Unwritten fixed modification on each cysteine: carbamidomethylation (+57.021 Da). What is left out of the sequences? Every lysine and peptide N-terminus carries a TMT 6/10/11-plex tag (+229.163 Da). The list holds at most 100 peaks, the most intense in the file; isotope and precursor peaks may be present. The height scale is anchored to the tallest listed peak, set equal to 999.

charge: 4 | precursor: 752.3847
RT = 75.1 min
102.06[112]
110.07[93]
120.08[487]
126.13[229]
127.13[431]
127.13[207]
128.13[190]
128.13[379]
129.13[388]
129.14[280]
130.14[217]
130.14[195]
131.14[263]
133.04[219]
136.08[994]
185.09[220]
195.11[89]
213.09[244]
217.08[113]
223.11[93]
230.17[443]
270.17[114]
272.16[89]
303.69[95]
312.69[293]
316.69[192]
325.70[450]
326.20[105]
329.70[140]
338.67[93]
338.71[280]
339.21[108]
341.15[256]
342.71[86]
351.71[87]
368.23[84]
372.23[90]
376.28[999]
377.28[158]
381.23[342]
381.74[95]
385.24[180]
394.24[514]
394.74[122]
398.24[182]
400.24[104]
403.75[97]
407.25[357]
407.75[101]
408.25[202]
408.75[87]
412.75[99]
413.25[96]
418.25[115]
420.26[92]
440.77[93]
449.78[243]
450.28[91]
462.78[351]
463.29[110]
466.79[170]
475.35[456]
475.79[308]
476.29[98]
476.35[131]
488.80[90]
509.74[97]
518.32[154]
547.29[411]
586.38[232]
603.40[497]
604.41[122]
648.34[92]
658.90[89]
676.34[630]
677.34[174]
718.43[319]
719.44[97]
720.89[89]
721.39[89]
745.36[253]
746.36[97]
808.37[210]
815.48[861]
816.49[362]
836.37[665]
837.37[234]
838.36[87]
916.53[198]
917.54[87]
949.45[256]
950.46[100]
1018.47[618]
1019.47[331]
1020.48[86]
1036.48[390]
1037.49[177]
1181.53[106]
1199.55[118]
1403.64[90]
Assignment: STEECLSYFGVSETTGLTPDQVK
Posterior probability: 99%
Alternative assignments: nothing close
Modifications: only the fixed ones | Monoisotopic mass: 3005.4945 Da | Precursor mass error: +5.0 ppm | Matched intensity: 68% | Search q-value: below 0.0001 | Protein: Sarcoplasmic/endoplasmic reticulum calcium ATPase 1 (Atp2a1, Q8R429) | Location: 8-30 | Protein's organism: Mus musculus | Neutral mass: 3005.510 Da
Peak identities:
| m/z | ion |
|---|---|
| 102.06 | imm E |
| 120.08 | imm F |
| 126.13 | reporter ion |
| 127.13 | reporter ion |
| 127.13 | reporter ion |
| 128.13 | reporter ion |
| 128.13 | reporter ion |
| 129.13 | reporter ion |
| 129.14 | reporter ion |
| 130.14 | reporter ion |
| 130.14 | reporter ion |
| 131.14 | reporter ion |
| 133.04 | imm C(cam) |
| 136.08 | imm Y |
| 185.09 | internal PD-CO |
| 213.09 | internal PD |
| 217.08 | internal SE |
| 230.17 | intact tag |
| 272.16 | internal TGL |
| 341.15 | internal PDQ |
| 376.28 | y1 |
| 377.28 | y1 M+1 |
| 400.24 | b2-H2O |
| 408.25 | y5^2 |
| 408.75 | y5^2 M+1 |
| 418.25 | b2 |
| 475.35 | y2 |
| 476.35 | y2 M+1 |
| 547.29 | b3 |
| 586.38 | y3-NH3 |
| 603.40 | y3 |
| 604.41 | y3 M+1 |
| 648.34 | a4 |
| 676.34 | b4 |
| 677.34 | b4 M+1 |
| 718.43 | y4 |
| 719.44 | y4 M+1 |
| 808.37 | a5 |
| 815.48 | y5 |
| 816.49 | y5 M+1 |
| 836.37 | b5 |
| 837.37 | b5 M+1 |
| 916.53 | y6 |
| 917.54 | y6 M+1 |
| 949.45 | b6 |
| 950.46 | b6 M+1 |
| 1018.47 | b7-H2O |
| 1019.47 | b7-H2O M+1 |
| 1020.48 | b7-H2O M+2 |
| 1036.48 | b7 |
| 1037.49 | b7 M+1 |
| 1181.53 | b8-H2O |
| 1199.55 | b8 |
| 1403.64 | b10 |

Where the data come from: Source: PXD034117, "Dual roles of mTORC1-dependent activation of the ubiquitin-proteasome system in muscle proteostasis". The sample material stems from Mus musculus. The digesting enzyme was trypsin. Instrument used: Q Exactive HF.